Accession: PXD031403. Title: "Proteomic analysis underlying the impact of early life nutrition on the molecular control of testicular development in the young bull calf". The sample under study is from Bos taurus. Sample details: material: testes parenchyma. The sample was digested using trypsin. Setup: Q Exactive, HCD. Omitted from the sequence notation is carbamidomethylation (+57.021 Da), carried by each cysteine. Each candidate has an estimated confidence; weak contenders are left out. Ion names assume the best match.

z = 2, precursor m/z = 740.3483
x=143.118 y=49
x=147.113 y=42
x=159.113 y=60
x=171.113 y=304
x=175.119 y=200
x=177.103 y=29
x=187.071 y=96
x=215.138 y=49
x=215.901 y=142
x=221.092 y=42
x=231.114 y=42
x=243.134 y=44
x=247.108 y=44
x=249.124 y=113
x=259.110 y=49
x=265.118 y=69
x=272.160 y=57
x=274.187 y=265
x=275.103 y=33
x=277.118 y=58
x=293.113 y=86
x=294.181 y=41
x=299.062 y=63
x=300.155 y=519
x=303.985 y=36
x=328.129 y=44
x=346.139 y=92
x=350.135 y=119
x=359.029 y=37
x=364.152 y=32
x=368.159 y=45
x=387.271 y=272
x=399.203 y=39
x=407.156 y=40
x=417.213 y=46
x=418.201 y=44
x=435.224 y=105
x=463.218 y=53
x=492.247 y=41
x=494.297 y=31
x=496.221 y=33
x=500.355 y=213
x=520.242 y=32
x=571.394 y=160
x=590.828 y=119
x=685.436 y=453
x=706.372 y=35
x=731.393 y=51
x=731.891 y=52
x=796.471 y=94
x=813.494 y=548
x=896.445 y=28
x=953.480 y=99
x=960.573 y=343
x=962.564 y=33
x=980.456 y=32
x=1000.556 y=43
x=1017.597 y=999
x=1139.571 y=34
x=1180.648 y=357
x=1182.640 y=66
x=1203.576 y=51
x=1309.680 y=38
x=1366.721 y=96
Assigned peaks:
147.113: y(1) +K
294.181: y(2) +F
494.297: y(4) +SL
1203.576: y(11)
277.118: b(2) +EF
364.152: b(3) +S
463.218: b(4) +V
520.242: b(5) +G
953.480: y(9)-CH4SO
1139.571: y(11)-CH4SO
259.110: b(2)-H2O
346.139: b(3)-H2O
249.124: a(2)
435.224: a(4)
492.247: a(5)
Leading candidate: EFSVGGM[Oxidation]DFSLFK (strong, 90%)
PTMs: oxidation on M7
Formula: C68H98N14O21S
Calculated monoisotopic mass: 1478.6752 Da
Mass error: +4.6 ppm
Intensity explained: 12%
Bonds covered: 7 of 12
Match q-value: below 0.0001
Species: Bos taurus
Precursor neutral mass: 1478.682 Da
Probable second peptide in the scan: LGEYGFQNALIVR, 2+, precursor 740.40. Ions: b(2) 171.113, y(1) 175.119, y(2) 274.187, b(3) 300.155, y(3) 387.271, y(4) 500.355, y(5) 571.394, y(6) 685.436, y(7) 813.494, y(10) 1180.648, y(12) 1366.721